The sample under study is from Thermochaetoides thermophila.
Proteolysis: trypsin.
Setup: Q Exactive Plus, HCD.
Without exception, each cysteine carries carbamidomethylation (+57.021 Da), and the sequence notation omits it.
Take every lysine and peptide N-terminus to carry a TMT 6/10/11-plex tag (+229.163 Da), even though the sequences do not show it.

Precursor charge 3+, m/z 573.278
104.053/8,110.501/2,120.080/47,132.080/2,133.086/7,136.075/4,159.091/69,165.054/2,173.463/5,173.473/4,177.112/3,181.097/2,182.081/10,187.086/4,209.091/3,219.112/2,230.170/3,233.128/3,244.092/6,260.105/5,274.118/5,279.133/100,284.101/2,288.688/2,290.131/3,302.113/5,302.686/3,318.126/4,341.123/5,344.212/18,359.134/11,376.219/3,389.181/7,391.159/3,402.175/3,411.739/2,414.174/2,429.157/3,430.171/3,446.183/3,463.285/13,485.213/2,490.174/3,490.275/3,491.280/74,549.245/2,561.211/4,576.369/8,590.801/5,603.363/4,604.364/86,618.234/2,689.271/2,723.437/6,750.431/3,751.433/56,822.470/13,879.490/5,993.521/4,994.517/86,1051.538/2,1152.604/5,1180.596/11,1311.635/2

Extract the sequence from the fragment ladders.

In neutral form, the 3+ precursor at m/z 573.278 has a mass of 1716.812 Da.

The b series goes from the N-terminus, and its starting value is a proton (1.007):
b1 344.212: +343.205 = N with the terminal +229.16
b2 491.280: +147.068 = F
b3 604.364: +113.084 = L/I
b4 751.433: +147.069 = F
b5 822.470: +71.037 = A
b6 879.490: +57.020 = G
b7 994.517: +115.027 = D
b8 1180.596: +186.079 = W
b9 1311.635: +131.039 = M
From the end of the b ladder to the whole peptide (MH+, less water): 388.17 = residues not identified by this step

Together the steps give NFLFAGDWM[gap 388.17], with each open stretch written as its mass. L stands for leucine or isoleucine, which have the same mass.

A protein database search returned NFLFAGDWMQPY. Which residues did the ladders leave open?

388.17: QPY, 388.175 by calculation
Calculated mass 1716.817 Da; observed 1716.812 Da.

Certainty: near certain, 99%
Marked peaks:
182.081 y1 +Y
279.133 y2 +P
344.212 b1 +N
491.280 b2 +F
604.364 b3 +L
751.433 b4 +F
822.470 b5 +A
879.490 b6 +G
994.517 b7 +D
1180.596 b8 +W
1311.635 b9 +M
389.181 y3-H2O
463.285 a2
576.369 a3
723.437 a4
1152.604 a8
219.112 internal-FA
244.092 internal-AGD
260.105 internal-MQ
274.118 internal-DW-CO
290.131 internal-WM-CO
302.113 internal-DW
318.126 internal-WM
359.134 internal-GDW
391.159 internal-FAGD
430.171 internal-AGDW
446.183 internal-WMQ
490.174 internal-GDWM
561.211 internal-DWMQ
104.053 imm. M
120.080 imm. F
136.075 imm. Y
159.091 imm. W
230.170 whole tag